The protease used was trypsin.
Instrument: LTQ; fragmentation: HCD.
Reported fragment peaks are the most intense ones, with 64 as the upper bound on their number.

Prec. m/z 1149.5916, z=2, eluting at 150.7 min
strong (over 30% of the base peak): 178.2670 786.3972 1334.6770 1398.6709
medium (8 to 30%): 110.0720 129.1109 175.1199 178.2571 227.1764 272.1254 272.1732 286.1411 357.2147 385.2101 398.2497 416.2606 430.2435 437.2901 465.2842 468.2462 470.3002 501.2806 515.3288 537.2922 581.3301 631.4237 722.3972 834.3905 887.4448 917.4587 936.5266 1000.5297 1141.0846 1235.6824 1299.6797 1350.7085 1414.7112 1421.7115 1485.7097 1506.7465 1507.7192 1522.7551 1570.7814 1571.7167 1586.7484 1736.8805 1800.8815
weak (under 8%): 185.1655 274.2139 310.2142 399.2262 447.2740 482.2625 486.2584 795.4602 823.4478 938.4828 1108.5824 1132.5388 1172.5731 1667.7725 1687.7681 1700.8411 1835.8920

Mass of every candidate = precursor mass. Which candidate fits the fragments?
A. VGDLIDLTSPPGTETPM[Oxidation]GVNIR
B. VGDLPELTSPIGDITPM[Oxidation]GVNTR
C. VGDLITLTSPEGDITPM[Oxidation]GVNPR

Best fit: C
How many b and y ions match? 5 for A, 4 for B and 12 for C.

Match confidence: 0.99
Fragment assignments:
1334.68	y13-CH4SO
1398.67	y13
786.40	y7
1421.71	y14-CH4SO
1522.76	y15-CH4SO
385.21	b4
272.13	b3
1485.71	y14
1586.75	y15
175.12	y1
357.21	a4
581.33	b6-H2O
286.14	int(GDL)
272.17	y2
1000.53	y9
722.40	y7-CH4SO
1736.88	y17-CH4SO
1800.88	y17
887.44	y8
936.53	y9-CH4SO
1141.08	prec-NH3(2+)
399.23	int(GDLI)
823.45	y8-CH4SO
1108.58	y11-CH4SO
1172.57	y11
795.46	b8-H2O